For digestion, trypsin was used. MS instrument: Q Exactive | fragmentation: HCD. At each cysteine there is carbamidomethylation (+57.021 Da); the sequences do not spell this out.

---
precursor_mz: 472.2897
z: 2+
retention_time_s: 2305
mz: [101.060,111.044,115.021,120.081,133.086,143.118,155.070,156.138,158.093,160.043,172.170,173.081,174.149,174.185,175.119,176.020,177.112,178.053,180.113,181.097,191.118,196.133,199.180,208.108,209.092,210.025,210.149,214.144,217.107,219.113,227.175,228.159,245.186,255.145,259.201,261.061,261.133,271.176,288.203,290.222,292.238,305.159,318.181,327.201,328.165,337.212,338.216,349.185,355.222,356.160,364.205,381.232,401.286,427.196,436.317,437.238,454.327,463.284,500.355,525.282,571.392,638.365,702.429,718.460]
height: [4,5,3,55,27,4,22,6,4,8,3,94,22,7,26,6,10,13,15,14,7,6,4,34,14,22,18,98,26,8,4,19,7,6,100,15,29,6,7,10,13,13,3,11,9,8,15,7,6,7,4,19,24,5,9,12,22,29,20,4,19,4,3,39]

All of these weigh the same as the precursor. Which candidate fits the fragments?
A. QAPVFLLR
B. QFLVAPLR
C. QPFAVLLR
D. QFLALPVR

(C)
b and y ions matched to peaks: 3 for A, 2 for B, 6 for C and 1 for D.

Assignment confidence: near certain, 99%
Peak identities:
175.12 → y1 +R
288.20 → y2 +L
401.29 → y3 +L
500.36 → y4 +V
571.39 → y5 +A
718.46 → y6 +F
158.09 → y1-NH3
271.18 → y2-NH3
208.11 → b2-H2O
209.09 → b2-NH3
356.16 → b3-NH3
427.20 → b4-NH3
525.28 → b5-H2O
638.37 → b6-H2O
463.28 → parent-H2O++
318.18 → int. FAV
120.08 → imm(F)